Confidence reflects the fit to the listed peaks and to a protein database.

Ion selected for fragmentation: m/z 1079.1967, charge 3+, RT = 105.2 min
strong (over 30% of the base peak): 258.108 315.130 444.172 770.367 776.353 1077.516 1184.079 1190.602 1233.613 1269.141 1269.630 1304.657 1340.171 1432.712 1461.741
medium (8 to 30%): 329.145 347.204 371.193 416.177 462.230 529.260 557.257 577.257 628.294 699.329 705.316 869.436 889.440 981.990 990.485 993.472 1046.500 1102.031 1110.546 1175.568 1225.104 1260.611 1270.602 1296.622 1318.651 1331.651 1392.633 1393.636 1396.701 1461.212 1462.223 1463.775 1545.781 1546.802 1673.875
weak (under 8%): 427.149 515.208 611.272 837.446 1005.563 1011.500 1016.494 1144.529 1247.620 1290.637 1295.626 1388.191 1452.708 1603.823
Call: DAQEIAAAVFQESSDKINQLSTIAQDDATR (high)
Calculated monoisotopic mass: 3234.5640 Da
Mass error: +1.3 ppm
Matched intensity: 82%
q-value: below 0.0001
Observed mass: 3234.568 Da
Peak annotations:
internal-QE	258.108
b3	315.130
internal-AQE	329.145
y3	347.204
internal-QEI	371.193
a4	416.177
b4-NH3	427.149
b4	444.172
y4	462.230
a5	529.260
b5	557.257
y5	577.257
b6-NH3	611.272
b6	628.294
b7	699.329
y6	705.316
b8	770.367
y7	776.353
y15++	837.446
b9	869.436
y8	889.440
y18++	981.990
y9	990.485
b10	1016.494
y19++	1046.500
y10	1077.516
y20-NH3++	1102.031
y20++	1110.546
y21-NH3++	1175.568
y21++	1184.079
y11	1190.602
y22-NH3++	1225.104
y22++	1233.613
y23-NH3++	1260.611
y23++	1269.141
y24-H2O++	1295.626
y24++	1304.657
y12	1318.651
y25-NH3++	1331.651
y25++	1340.171
y26-NH3++	1388.191
y26++	1396.701
y13	1432.712
y27-NH3++	1452.708
y27++	1461.212
y14	1545.781
y15	1673.875

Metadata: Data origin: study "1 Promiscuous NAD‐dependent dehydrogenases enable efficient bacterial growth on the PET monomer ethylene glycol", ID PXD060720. Biological source: Paracoccus denitrificans SD1. The digesting enzyme was trypsin. Spectra from Orbitrap Exploris 480, fragmentation method HCD.